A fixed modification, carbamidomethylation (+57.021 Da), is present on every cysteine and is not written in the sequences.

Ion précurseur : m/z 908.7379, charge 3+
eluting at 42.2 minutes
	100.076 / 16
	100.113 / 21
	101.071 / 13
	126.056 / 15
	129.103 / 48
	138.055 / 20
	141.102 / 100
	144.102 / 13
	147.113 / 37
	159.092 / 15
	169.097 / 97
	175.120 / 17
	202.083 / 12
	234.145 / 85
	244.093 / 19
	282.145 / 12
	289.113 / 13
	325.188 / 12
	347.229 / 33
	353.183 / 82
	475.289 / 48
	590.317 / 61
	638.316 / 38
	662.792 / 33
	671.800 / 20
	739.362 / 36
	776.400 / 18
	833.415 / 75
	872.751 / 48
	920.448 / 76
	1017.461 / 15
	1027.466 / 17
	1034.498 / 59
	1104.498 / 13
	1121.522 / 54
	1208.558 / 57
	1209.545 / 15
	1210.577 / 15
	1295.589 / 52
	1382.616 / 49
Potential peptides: {"APPSPSTTSSNNNSSSSSNSGWDQLSK": "near certain"}
PTMs: none
Chemical formula: C109H170N34O48
Calculated monoisotopic mass: 2723.1907 Da
Precursor error: +0.4 ppm
Intensity explained: 84%
Source protein: RNA-binding motif, single-stranded-interacting protein 1 (RBMS1, P29558)
Protein positions: 35-61
Precursor neutral mass: 2723.192 Da
Assigned peaks: [(141.10, "a2"), (169.10, "b2"), (234.15, "y2"), (353.18, "b4"), (920.45, "y8"), (833.42, "y7"), (590.32, "y5"), (1034.50, "y9"), (1208.56, "y11"), (1121.52, "y10"), (1295.59, "y12"), (1382.62, "y13"), (129.10, "y1-18"), (475.29, "y4"), (638.32, "b7"), (147.11, "y1"), (739.36, "b8"), (347.23, "y3"), (244.09, "internal DQ"), (776.40, "y6"), (1027.47, "b11"), (1017.46, "y9-17"), (159.09, "imm. W"), (101.07, "imm. Q"), (1104.50, "y10-17"), (289.11, "internal SSN"), (202.08, "internal SN"), (282.15, "internal PPS"), (325.19, "a4")]

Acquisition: The sample comes from Homo sapiens. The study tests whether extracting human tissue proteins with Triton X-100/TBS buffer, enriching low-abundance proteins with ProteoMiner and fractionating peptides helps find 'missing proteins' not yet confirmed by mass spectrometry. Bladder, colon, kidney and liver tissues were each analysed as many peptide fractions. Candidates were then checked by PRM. Experimental condition: material: kidney tissue; method: LC-MS/MS, Q Exactive HF. Peptides were fragmented with HCD.